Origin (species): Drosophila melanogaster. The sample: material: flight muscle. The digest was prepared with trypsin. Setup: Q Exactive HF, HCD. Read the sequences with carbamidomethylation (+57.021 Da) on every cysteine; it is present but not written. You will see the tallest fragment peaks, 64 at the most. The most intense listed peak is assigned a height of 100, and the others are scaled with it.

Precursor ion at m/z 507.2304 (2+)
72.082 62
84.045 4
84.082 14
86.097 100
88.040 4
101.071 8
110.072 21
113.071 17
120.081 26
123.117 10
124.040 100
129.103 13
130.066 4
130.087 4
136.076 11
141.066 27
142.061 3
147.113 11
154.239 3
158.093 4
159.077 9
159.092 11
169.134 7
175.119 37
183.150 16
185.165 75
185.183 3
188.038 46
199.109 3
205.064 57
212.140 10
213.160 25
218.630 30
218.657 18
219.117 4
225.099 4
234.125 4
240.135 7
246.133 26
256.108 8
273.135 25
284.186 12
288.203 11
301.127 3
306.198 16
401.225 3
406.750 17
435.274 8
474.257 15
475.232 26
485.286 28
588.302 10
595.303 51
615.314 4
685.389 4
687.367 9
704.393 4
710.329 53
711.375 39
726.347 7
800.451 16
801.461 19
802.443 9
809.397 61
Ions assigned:
| m/z | ion |
|---|---|
| 86.10 | imm(L/I) |
| 72.08 | imm(V) |
| 809.40 | y6 |
| 205.06 | b2 |
| 710.33 | y5 |
| 595.30 | y4 |
| 175.12 | y1 |
| 141.07 | b2-CH4SO |
| 475.23 | prec-CH4SO 2+ |
| 120.08 | imm(F) |
| 288.20 | y2 |
| 435.27 | y3 |
| 240.14 | b3-CH4SO |
| 88.04 | imm(D) |
| 158.09 | y1-NH3 |
Peptide call: GM(ox)VDCFIR
Confidence: 99%
Lower-ranked matches: none found
Mods: oxidation on M2
Formula: C42H68N12O13S2
Calculated mass: 1012.4470 Da
Precursor mass error: -0.8 ppm
Bonds covered: 6 of 7
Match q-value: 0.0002
Protein: ADP,ATP carrier protein (sesB, Q26365)
Location: 68-75
Species: Drosophila melanogaster
Observed mass: 1012.446 Da